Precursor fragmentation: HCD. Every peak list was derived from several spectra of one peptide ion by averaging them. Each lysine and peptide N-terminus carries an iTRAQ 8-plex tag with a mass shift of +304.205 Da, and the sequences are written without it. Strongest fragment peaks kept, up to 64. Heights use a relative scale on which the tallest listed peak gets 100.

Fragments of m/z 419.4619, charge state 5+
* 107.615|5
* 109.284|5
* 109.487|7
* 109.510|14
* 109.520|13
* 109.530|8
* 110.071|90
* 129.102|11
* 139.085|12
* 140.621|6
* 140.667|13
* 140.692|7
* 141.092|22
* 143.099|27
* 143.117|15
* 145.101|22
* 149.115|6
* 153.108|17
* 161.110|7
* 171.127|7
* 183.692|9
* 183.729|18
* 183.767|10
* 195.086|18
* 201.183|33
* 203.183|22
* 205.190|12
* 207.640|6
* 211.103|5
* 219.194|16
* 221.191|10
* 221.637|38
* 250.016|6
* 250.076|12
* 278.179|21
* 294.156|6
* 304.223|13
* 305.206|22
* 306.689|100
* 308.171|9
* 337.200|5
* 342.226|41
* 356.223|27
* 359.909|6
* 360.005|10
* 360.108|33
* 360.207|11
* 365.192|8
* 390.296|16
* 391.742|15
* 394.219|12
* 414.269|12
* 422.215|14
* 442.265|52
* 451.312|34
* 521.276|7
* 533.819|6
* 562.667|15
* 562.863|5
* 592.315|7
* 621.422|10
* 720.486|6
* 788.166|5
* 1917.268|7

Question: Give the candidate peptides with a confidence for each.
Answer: HLGVAGLGGLGHVAVK
Certainty: 0.99

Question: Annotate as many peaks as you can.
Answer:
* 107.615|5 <?>
* 109.284|5 <?>
* 109.487|7 <?>
* 109.510|14 <?>
* 109.520|13 <?>
* 109.530|8 <?>
* 110.071|90 <H immonium>
* 129.102|11 <?>
* 139.085|12 <?>
* 140.621|6 <?>
* 140.667|13 <?>
* 140.692|7 <?>
* 141.092|22 <?>
* 143.099|27 <?>
* 143.117|15 <?>
* 145.101|22 <?>
* 149.115|6 <?>
* 153.108|17 <?>
* 161.110|7 <?>
* 171.127|7 <?>
* 183.692|9 <?>
* 183.729|18 <?>
* 183.767|10 <?>
* 195.086|18 <?>
* 201.183|33 <?>
* 203.183|22 <?>
* 205.190|12 <?>
* 207.640|6 <?>
* 211.103|5 <?>
* 219.194|16 <?>
* 221.191|10 <?>
* 221.637|38 <b1²⁺>
* 250.016|6 <?>
* 250.076|12 <?>
* 278.179|21 <b2²⁺>
* 294.156|6 <int GHV>
* 304.223|13 <?>
* 305.206|22 <tag ion>
* 306.689|100 <b3²⁺>
* 308.171|9 <int LGH>
* 337.200|5 <?>
* 342.226|41 <?>
* 356.223|27 <b4²⁺>
* 359.909|6 <?>
* 360.005|10 <?>
* 360.108|33 <?>
* 360.207|11 <?>
* 365.192|8 <int GLGH>
* 390.296|16 <?>
* 391.742|15 <b5²⁺>
* 394.219|12 <?>
* 414.269|12 <a1>
* 422.215|14 <?>
* 442.265|52 <b1>
* 451.312|34 <y1>
* 521.276|7 <?>
* 533.819|6 <b9²⁺>
* 562.667|15 <?>
* 562.863|5 <?>
* 592.315|7 <?>
* 621.422|10 <y3>
* 720.486|6 <y4>
* 788.166|5 <?>
* 1917.268|7 <?>

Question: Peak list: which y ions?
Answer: y1, y3 and y4.

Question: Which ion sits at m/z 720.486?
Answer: At m/z 720.486 the ion is y4, which denotes the last 4 residues (VAVK), charge 1+.